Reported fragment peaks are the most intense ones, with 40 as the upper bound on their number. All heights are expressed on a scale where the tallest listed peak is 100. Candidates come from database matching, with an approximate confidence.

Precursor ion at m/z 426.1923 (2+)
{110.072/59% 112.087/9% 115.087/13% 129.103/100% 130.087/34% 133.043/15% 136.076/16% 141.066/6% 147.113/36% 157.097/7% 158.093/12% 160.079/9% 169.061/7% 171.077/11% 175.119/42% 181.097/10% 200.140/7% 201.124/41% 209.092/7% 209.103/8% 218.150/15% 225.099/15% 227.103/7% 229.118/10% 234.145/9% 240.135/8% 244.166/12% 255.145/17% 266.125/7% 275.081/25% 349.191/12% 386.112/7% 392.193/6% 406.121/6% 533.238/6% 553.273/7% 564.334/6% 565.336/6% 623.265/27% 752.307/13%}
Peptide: VEGGC[Carbamidomethyl]MAK
Estimated confidence: 0.99
Modified residues: carbamidomethylation on C5; Formula: C33H58N10O12S2; Calculated mass: 850.3677 Da; Mass error: +2.7 ppm; Intensity explained: 51%; Backbone bonds with an ion: 5 of 7; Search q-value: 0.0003; Order not fixed by the main ion series: G3-C5
Peak annotations:
| m/z | ion |
|---|---|
| 129.103 | y1-H2O |
| 130.087 | y1-NH3 |
| 133.043 | immonium C(cam) |
| 147.113 | y1 |
| 200.140 | y2-H2O |
| 201.124 | a2 |
| 218.150 | y2 |
| 229.118 | b2 |
| 275.081 | internal GGC[Carbamidomethyl] |
| 349.191 | y3 |
| 406.121 | internal GGC[Carbamidomethyl]M |
| 623.265 | y6 |
| 752.307 | y7 |

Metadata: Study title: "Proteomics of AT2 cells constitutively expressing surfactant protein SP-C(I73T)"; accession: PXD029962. Taxonomy: Mus musculus. Recorded for this sample: strain: C57BL/6J; material: isolated lung alveolar type 2 cells; genotype: Sftpc I73T knock-in with Emc3 deletion in AT2 cells (I73T/CreERT;Emc3 flox/flox). enzyme=trypsin. Acquired on Q Exactive HF with HCD.